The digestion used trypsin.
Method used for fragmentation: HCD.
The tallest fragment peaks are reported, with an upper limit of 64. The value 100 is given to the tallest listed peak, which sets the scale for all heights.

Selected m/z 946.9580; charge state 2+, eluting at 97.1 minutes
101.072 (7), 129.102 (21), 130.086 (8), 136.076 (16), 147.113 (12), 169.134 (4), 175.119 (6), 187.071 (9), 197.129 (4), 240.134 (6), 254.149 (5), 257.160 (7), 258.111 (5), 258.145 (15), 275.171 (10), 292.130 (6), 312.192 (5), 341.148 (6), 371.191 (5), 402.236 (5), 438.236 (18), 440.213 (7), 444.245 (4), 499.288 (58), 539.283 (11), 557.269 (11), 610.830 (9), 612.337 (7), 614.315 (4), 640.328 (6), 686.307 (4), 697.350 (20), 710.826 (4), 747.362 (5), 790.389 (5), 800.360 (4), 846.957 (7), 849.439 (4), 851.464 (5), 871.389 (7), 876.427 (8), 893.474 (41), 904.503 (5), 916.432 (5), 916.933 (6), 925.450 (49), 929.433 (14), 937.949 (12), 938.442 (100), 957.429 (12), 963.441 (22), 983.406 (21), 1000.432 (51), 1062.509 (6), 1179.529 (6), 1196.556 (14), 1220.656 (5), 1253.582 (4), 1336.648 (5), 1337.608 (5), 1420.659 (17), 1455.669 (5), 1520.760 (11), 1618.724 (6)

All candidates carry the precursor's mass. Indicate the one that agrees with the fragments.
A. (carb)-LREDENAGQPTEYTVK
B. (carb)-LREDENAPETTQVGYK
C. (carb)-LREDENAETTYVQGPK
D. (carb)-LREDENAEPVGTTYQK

(carb)-LREDENAEPVGTTYQK, listed as D. Matched b and y ions: 6 for A, 7 for B, 8 for C and 17 for D.

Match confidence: confident, 99%
Assignments: 938.442 prec-NH3++, 1000.432 b8, 893.474 y8, 983.406 b8-NH3, 129.102 a1, 697.350 y6, 438.236 y3, 136.076 Imm-Y, 258.145 y2-NH3, 1196.556 b10, 147.113 y1, 937.949 prec-H2O++, 557.269 b4, 539.283 y4, 275.171 y2, 130.086 y1-NH3, 101.072 Imm-Q, 871.389 b7, 257.160 y2-H2O, 1618.724 b14, 292.130 int YQ, 640.328 y5, 1179.529 b10-NH3, 1336.648 y12, 254.149 int PVG, 1337.608 b12-NH3, 1455.669 b13, 197.129 int PV, 800.360 b6, 169.134 int PV-CO, 1253.582 b11, 686.307 b5